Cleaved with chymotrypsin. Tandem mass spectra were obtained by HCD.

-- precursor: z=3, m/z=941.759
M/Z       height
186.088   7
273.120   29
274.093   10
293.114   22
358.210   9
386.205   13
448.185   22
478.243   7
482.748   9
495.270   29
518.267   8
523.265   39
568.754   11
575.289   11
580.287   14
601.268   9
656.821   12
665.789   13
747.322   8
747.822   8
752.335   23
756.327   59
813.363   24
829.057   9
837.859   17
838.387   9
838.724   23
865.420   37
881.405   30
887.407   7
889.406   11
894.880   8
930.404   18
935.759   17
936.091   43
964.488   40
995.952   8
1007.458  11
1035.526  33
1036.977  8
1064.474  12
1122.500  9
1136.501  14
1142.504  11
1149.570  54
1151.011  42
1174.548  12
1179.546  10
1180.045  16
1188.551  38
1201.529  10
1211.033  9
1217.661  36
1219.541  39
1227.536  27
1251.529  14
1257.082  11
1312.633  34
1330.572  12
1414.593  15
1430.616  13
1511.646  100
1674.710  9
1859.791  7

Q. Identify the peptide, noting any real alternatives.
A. SANLHGGDLVANYPYDETRSGSAHEY
Match probability: 99%
Competing matches: none found

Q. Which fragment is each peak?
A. 186.09 int. AN, 273.12 b3, 293.11 y2-H2O, 358.21 a4, 386.21 b4, 448.19 y3, 482.75 b10++, 495.27 a5, 518.27 b11++, 523.27 b5, 568.75 y10++, 575.29 b12++, 580.29 b6, 656.82 b13++, 747.32 y13-H2O++, 747.82 y13-H2O++ iso1, 752.34 b8, 756.33 y13++, 837.86 y14++, 865.42 b9, 894.88 y15++, 930.40 y16++, 935.76 p-H2O+++, 936.09 p-NH3+++, 964.49 b10, 1007.46 y9, 1035.53 b11, 1122.50 y20++, 1136.50 y10, 1142.50 y21-NH3++, 1149.57 b12, 1151.01 y21++, 1179.55 b23-H2O++, 1180.05 b23-NH3++, 1188.55 b23++, 1211.03 y22-NH3++, 1219.54 y22++, 1251.53 y11, 1257.08 b24++, 1312.63 b13, 1414.59 y12, 1511.65 y13, 1674.71 y14, 1859.79 y16

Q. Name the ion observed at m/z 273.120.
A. The peak at m/z 273.120 comes from b3, that is, the first 3 residues (SAN), charge 1+.